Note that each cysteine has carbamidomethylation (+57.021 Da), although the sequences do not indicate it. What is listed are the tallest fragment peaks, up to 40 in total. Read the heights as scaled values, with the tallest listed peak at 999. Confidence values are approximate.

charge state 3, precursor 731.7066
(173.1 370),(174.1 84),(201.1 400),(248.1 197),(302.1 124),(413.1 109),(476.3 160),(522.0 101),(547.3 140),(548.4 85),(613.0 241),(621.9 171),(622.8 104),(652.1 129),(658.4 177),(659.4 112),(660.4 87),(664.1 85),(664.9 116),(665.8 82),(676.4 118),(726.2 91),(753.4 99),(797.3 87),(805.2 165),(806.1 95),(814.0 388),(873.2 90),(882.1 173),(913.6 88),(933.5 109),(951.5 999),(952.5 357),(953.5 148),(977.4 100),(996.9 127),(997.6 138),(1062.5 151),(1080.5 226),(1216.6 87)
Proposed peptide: AETEK[Label:13C(6)15N(2)]PANQK[Label:13C(6)15N(2)]EPTTCHTVK[Label:13C(6)15N(2)] (confident, 99%)
Modified residues: a heavy SILAC label on K5, a heavy SILAC label on K10 and a heavy SILAC label on K19; Molecular formula: C72[13C]18H149N21[15N]6O33S; Monoisotopic mass: 2192.0958 Da; Matched intensity: 64%; Backbone bonds with an ion: 8 of 18; From protein: Probable RNA-binding protein 19 (RBM19, Q9Y4C8); Protein positions: 279-297; Species: Homo sapiens; Order taken from the database: A1-E2, P6-Q9, P12-T13, T14-K19
Annotated peaks:
173.1 a2
201.1 b2
302.1 b3
413.1 b4-H2O
476.3 y8++
613.0 b11-H2O++
621.9 b11++
753.4 y6
814.0 y14++
882.1 y15++
933.5 y8-H2O
951.5 y8
952.5 y8 M+1
977.4 b9
996.9 y17++
1062.5 y9-H2O
1080.5 y9
1216.6 y10

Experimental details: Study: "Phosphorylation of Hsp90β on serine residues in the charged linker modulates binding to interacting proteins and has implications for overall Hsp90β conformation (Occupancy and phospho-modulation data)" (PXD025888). Material from Homo sapiens was analysed. The data come from Orbitrap Fusion. MS2 resolution: low (0.5 m/z tolerance).